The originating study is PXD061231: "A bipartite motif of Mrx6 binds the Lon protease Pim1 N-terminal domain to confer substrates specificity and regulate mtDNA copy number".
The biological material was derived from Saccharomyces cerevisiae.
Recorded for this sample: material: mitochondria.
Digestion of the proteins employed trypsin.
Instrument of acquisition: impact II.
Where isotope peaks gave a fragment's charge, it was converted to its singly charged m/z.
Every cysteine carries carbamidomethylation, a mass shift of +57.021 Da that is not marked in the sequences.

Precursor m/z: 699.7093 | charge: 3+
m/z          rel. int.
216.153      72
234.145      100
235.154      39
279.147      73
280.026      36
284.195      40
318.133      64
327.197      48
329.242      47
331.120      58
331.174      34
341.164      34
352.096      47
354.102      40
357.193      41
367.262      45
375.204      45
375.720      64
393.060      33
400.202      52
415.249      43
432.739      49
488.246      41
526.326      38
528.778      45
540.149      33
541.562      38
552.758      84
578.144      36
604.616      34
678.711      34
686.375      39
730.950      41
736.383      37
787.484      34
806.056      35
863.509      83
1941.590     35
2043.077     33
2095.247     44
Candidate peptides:
#1 TTGFDITVASELM[Oxidation]AILALSK - uncertain
Precursor neutral mass: 2096.106 Da
Peak annotations:
234.145 y2